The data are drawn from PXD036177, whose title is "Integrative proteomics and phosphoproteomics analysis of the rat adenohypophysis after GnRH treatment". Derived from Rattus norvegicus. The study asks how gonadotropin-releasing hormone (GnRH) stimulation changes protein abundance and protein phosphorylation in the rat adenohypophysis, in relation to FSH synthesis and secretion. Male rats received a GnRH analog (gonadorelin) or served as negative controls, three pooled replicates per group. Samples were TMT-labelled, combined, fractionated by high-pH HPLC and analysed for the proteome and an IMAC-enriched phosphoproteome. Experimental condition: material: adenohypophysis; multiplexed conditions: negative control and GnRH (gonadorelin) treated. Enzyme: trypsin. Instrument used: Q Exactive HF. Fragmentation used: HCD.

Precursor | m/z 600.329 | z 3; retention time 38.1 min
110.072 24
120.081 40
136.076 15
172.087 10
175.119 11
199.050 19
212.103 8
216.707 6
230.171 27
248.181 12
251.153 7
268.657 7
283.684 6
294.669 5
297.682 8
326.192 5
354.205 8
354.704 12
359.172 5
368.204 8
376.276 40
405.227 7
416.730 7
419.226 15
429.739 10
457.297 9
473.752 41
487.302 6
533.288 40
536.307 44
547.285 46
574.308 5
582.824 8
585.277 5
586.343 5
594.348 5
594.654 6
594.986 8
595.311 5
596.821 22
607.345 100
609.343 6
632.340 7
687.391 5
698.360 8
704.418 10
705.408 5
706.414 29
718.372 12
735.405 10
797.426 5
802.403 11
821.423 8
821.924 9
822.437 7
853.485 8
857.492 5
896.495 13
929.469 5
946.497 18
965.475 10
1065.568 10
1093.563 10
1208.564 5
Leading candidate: (+229.16)-RDSFPNFVAC(+57.02)K(+229.16) - 99%
Calculated monoisotopic mass: 1797.9602 Da; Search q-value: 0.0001; Taxon: Rattus norvegicus; Measured neutral mass: 1797.965 Da
Fragment annotation:
110.072 24 unassigned
120.081 40 imm(F)
136.076 15 unassigned
172.087 10 unassigned
175.119 11 unassigned
199.050 19 unassigned
212.103 8 int. PN
216.707 6 unassigned
230.171 27 cleaved tag
248.181 12 unassigned
251.153 7 b2^2+
268.657 7 y2^2+
283.684 6 unassigned
294.669 5 b3^2+
297.682 8 unassigned
326.192 5 unassigned
354.205 8 unassigned
354.704 12 unassigned
359.172 5 int. FPN
368.204 8 b4^2+
376.276 40 y1
405.227 7 unassigned
416.730 7 b5^2+
419.226 15 unassigned
429.739 10 unassigned
457.297 9 unassigned
473.752 41 b6^2+
487.302 6 unassigned
533.288 40 unassigned
536.307 44 y2
547.285 46 b7^2+
574.308 5 unassigned
582.824 8 unassigned
585.277 5 unassigned
586.343 5 unassigned
594.348 5 unassigned
594.654 6 p-NH3^3+
594.986 8 p-NH3^3+ M+1
595.311 5 unassigned
596.821 22 b8^2+
607.345 100 y3
609.343 6 unassigned
632.340 7 b9^2+
687.391 5 unassigned
698.360 8 unassigned
704.418 10 unassigned
705.408 5 unassigned
706.414 29 y4
718.372 12 b4-NH3
735.405 10 b4
797.426 5 unassigned
802.403 11 unassigned
821.423 8 unassigned
821.924 9 unassigned
822.437 7 unassigned
853.485 8 y5
857.492 5 unassigned
896.495 13 unassigned
929.469 5 b6-NH3
946.497 18 b6
965.475 10 unassigned
1065.568 10 a7
1093.563 10 b7
1208.564 5 unassigned
Probably mixed in: (+229.16)-IGGHGGEYGEEALQR, 3+, precursor 601.31. Ions: y1 175.119 | b3 457.297 | y4 487.302 | y7 802.403 | y8 965.475 | y11 1208.564